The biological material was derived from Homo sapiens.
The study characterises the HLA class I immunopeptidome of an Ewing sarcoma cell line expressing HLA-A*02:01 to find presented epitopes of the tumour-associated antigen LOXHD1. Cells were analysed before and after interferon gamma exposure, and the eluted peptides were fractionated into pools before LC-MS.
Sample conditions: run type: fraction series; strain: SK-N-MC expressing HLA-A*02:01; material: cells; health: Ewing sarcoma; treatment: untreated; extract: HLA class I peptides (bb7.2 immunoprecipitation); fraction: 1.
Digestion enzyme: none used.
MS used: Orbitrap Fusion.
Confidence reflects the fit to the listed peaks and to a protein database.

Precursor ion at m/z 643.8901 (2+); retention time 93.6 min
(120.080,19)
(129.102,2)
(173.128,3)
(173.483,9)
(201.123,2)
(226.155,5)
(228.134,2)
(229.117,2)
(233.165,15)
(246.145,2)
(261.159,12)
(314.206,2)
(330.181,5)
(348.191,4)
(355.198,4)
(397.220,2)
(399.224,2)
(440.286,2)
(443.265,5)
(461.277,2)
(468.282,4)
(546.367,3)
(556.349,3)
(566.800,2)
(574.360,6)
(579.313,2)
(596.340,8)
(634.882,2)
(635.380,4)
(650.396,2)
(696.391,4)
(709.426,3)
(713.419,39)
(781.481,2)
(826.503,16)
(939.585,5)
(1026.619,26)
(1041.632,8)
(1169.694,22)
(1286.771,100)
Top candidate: FLSILPKELQV
Conf.: 99%
Molecular formula: C62H103N13O16 | Calculated monoisotopic mass: 1285.7646 Da | Precursor mass error: +0.8 ppm | Cleavages seen: 6 of 10 | Protein: Zinc finger protein with KRAB and SCAN domains 1 (ZKSCAN1, P17029) | Residues: 104-114 | Species: Homo sapiens | Measured neutral mass: 1285.766 Da
Peaks accounted for:
| m/z | ion |
|---|---|
| 120.08 | immonium F |
| 173.13 | int. LS-CO |
| 201.12 | int. LS |
| 226.16 | int. PK |
| 228.13 | y2-H2O |
| 229.12 | y2-NH3 |
| 233.17 | a2 |
| 246.15 | y2 |
| 261.16 | b2 |
| 314.21 | int. LSI |
| 330.18 | b3-H2O |
| 348.19 | b3 |
| 355.20 | int. PKE |
| 443.27 | b4-H2O |
| 461.28 | b4 |
| 468.28 | int. LPKE |
| 546.37 | a5 |
| 556.35 | b5-H2O |
| 574.36 | b5 |
| 596.34 | int. PKELQ |
| 634.88 | precursor-H2O++ |
| 635.38 | precursor-NH3++ |
| 696.39 | y6-NH3 |
| 713.42 | y6 |
| 826.50 | y7 |
| 939.59 | y8 |
| 1026.62 | y9 |
| 1041.63 | b9 |
| 1169.69 | b10 |
| 1286.77 | precursor |